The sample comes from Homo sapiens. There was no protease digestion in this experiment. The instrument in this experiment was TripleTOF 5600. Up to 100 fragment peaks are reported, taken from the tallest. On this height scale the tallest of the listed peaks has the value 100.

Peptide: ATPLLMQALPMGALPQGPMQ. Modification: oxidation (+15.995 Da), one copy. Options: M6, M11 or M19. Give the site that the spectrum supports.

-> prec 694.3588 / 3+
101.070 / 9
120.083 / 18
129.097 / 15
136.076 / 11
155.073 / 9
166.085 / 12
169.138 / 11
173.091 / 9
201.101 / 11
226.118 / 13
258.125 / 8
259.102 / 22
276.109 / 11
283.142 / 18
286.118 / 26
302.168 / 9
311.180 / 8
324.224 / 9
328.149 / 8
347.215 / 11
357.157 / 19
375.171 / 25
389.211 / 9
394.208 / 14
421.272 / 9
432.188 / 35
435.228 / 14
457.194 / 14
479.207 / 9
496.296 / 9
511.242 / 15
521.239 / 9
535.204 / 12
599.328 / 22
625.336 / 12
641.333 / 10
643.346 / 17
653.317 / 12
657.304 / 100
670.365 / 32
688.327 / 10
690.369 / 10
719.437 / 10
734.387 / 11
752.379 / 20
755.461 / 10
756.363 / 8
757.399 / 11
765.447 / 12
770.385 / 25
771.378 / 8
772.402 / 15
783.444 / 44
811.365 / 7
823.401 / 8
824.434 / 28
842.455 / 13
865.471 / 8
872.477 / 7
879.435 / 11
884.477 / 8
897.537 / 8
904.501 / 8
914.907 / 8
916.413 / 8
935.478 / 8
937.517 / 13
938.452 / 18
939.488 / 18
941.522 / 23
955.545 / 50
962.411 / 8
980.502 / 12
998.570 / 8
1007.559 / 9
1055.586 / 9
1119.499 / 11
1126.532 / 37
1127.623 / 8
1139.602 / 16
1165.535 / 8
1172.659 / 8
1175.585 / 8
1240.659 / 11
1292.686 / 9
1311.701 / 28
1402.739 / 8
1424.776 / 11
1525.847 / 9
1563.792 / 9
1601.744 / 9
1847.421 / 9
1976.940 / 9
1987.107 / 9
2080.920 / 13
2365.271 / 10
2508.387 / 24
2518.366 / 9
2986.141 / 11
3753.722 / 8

Looking at b6 at 643.346, b9 at 955.545 and y11 at 1126.532, the match is with M6, not with M11. When tested against y6 at 657.304, b9 at 955.545 and y11 at 1126.532, the placement at M6 holds and the placement at M19 does not. The modification resides on M6; written in full, ATPLLM(ox)QALPMGALPQGPMQ.

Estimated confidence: confident, 99%
Assignments:
m/z 375.17: y3
m/z 432.19: y4
m/z 657.30: y6
m/z 770.39: y7
m/z 1126.53: y11
m/z 173.09: b2
m/z 496.30: b5
m/z 643.35: b6
m/z 771.38: b7
m/z 842.46: b8
m/z 955.55: b9
m/z 1240.66: b12
m/z 1311.70: b13
m/z 1424.78: b14
m/z 357.16: y3-H2O
m/z 625.34: b6-H2O
m/z 824.43: b8-H2O
m/z 937.52: b9-H2O
m/z 688.33: p-H2O^3+
m/z 283.14: int. PQG
m/z 286.12: int. PMG
m/z 324.22: int. PLL
m/z 599.33: int. PLLM(ox)Q
m/z 670.37: int. PLLM(ox)QA
m/z 101.07: imm. Q